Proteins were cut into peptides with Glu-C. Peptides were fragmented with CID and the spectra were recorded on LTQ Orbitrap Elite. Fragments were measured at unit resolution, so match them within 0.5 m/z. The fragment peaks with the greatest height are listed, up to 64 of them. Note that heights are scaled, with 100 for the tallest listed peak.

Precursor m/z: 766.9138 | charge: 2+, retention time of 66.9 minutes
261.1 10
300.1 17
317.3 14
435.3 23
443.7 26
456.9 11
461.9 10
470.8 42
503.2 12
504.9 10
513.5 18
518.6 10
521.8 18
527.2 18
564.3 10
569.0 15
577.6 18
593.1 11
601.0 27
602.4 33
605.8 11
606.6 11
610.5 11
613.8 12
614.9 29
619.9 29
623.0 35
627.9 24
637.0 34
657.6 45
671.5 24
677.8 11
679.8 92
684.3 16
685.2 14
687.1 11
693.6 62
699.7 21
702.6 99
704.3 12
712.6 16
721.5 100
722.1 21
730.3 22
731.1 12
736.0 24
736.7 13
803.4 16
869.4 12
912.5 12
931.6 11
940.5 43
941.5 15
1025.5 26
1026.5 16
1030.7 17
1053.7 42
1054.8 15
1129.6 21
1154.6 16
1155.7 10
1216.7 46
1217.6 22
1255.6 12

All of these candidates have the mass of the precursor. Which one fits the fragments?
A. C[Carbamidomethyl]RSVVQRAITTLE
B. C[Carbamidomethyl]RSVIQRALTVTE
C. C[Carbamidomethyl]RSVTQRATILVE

Choice A, C[Carbamidomethyl]RSVVQRAITTLE. Count of matched b and y ions: 14 for A, 8 for B and 7 for C.

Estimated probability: 99%
Marked peaks:
* 261.1 = y2
* 300.1 = b2-NH3
* 317.3 = b2
* 503.2 = b4
* 602.4 = b5
* 637.0 = b11++
* 687.1 = y12++
* 693.6 = b12++
* 730.3 = b6
* 731.1 = b6 iso1
* 803.4 = y7
* 869.4 = b7-NH3
* 931.6 = y8
* 940.5 = b8-NH3
* 941.5 = b8-NH3 iso1
* 1030.7 = y9
* 1129.6 = y10
* 1154.6 = b10-NH3
* 1155.7 = b10-NH3 iso1
* 1216.7 = y11
* 1217.6 = y11 iso1
* 1255.6 = b11-NH3